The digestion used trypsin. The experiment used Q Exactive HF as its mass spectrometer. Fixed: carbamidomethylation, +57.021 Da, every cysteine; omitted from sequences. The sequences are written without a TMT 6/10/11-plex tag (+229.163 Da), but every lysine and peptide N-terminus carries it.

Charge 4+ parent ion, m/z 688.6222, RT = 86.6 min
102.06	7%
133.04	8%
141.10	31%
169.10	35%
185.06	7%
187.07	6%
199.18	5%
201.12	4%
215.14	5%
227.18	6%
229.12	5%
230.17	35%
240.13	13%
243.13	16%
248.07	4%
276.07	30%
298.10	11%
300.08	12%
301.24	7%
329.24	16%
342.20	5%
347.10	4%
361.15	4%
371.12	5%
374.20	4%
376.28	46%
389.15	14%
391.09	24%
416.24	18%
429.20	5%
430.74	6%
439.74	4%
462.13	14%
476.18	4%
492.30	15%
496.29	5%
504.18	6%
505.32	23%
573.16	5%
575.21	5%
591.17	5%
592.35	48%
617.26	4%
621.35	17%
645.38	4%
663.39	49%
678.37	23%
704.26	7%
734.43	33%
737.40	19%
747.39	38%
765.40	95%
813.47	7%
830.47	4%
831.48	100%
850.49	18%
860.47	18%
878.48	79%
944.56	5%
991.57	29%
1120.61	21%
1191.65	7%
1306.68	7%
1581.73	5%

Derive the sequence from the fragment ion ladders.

Precursor (4+) at m/z 688.6222: neutral mass 2750.460 Da.

y series, read from the C-terminus, starting from water plus a proton (19.018):
y1 376.28: +357.26 = K(+229.16)
y2 505.32: +129.04 = E
y3 592.35: +87.03 = S
y4 663.39: +71.04 = A
y5 734.43: +71.04 = A
y6 831.48: +97.05 = P
y7 944.56: +113.08 = L/I
Difference between MH+ and the last y ion: 1806.91 = a stretch that the mass alone does not identify

b-ion series, N-terminus onward, starting at 1.007 (a proton):
b1 329.24: +328.23 = V with the terminal +229.16
b2 492.30: +163.06 = Y
b3 621.35: +129.05 = E
b4 678.37: +57.02 = G
b5 765.40: +87.03 = S
b6 878.48: +113.08 = L/I
b7 991.57: +113.09 = L/I
b8 1120.61: +129.04 = E
b9 1191.65: +71.04 = A
b10 1306.68: +115.03 = D
b12 1581.73: +275.05 = maybe C(+57.02) + D; order not shown

The complement of y 944.56 lies 226.18 from b 1581.73: perhaps L/I + L/I

The steps fix VYEGSLLEAD<275.05><226.18>LPAASEK, where a mass stands for residues that they leave open. L = Leu or Ile.

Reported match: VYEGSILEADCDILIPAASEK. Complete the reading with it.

C(+57.02)D accounts for the 275.05 gap (calc. 275.058).
IL accounts for the 226.18 gap (calc. 226.168).
Total: 2750.445 Da calculated, 2750.460 Da from the precursor.

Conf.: very strong
Matched peaks:
  102.06 imm. E
  133.04 imm. C(cam)
  141.10 int PA-28
  169.10 int PA
  187.07 int EG
  199.18 int IL-28
  201.12 int SI
  215.14 int LE-28
  227.18 int IL
  229.12 int DI
  230.17 whole tag
  240.13 int PAA
  243.13 int LE
  248.07 int DC-28
  276.07 int DC
  301.24 a1
  329.24 b1
  342.20 int DIL
  347.10 int ADC
  376.28 y1
  389.15 int CDI
  391.09 int DCD
  416.24 y6^2
  429.20 int LEAD
  462.13 int ADCD
  492.30 b2
  504.18 int DCDI
  505.32 y2
  592.35 y3
  621.35 b3
  645.38 y4-18
  663.39 y4
  678.37 b4
  734.43 y5
  737.40 a5
  747.39 b5-18
  765.40 b5
  813.47 y6-18
  831.48 y6
  850.49 a6
  860.47 b6-18
  878.48 b6
  944.56 y7
  991.57 b7
  1120.61 b8
  1191.65 b9
  1306.68 b10
  1581.73 b12